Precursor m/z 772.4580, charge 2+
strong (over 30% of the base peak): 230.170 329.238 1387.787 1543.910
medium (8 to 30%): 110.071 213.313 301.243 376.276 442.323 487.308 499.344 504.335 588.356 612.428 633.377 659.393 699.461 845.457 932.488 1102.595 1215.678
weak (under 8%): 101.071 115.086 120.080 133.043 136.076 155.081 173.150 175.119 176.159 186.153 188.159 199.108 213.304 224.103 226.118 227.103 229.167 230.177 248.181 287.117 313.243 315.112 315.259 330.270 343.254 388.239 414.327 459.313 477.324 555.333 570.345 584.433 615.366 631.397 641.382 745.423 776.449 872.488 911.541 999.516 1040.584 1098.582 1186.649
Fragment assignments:
  376.276 y1 +K(tmt)
  504.335 y2 +Q
  633.377 y3 +E
  845.457 y5 +PD
  932.488 y6 +S
  1102.595 y8 +GI
  1215.678 y9 +L
  329.238 b1 +(tmt)-V
  442.323 b2 +L
  499.344 b3 +G
  612.428 b4 +I
  699.461 b5 +S
  911.541 b7 +PD
  1040.584 b8 +E
  487.308 y2-NH3
  615.366 y3-H2O
  301.243 a1
  414.327 a2
  584.433 a4
  1543.910 precursor
  101.071 Imm-Q
  230.170 intact tag
Candidate: (tmt)-VLGISPDEQK(tmt)
Assignment confidence: very high, 99%
Elemental formula: C63[13C]8H120N14[15N]2O21 | Theoretical neutral mass: 1542.9023 Da | Precursor mass error: -0.6 ppm | Bond coverage: 8 of 9 | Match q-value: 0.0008 | Source protein: Unconventional myosin-XVIIIa (MYO18A, Q92614) | Measured neutral mass: 1542.901 Da

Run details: The sample was taken from Homo sapiens. Experimental condition: material: esophageal biopsy; multiplexed: Barrett's esophagus, paired adjacent normal and non-Barrett's control biopsies. Proteolysis was carried out with trypsin. MS/MS acquired on Q Exactive HF-X. Processing: isotope clusters collapsed and converted to charge 1; other peaks left as measured.